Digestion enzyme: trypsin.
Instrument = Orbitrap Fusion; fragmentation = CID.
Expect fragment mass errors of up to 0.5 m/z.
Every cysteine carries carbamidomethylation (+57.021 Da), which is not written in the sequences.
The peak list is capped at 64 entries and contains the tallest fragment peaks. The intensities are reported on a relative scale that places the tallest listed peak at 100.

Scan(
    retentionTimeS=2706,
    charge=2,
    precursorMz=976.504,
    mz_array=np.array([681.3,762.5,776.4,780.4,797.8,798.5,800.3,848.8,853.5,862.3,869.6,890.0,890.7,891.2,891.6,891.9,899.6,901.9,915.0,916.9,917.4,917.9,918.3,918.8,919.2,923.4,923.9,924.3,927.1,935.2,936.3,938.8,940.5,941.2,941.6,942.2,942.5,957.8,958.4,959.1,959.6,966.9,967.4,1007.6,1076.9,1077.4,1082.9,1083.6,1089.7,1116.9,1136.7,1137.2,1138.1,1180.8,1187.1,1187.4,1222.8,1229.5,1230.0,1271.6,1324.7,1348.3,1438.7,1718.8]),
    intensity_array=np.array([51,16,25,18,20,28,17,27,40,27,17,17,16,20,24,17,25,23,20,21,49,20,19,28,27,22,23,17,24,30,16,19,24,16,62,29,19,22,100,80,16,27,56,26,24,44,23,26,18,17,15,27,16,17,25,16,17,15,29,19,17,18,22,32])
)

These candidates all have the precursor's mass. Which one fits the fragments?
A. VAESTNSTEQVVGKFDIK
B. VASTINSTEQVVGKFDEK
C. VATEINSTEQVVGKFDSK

The answer is C, VATEINSTEQVVGKFDSK. The b and y ions that match come to 3 for A, 4 for B and 11 for C.

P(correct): 99%
Peak assignments: 681.3: y6; 762.5: y7-H2O; 776.4: y14²⁺; 780.4: y7; 798.5: b8-H2O; 891.6: y16²⁺; 927.1: y17²⁺; 967.4: precursor-H2O²⁺; 1007.6: y9; 1136.7: y10; 1271.6: b12; 1324.7: y12; 1438.7: y13; 1718.8: b16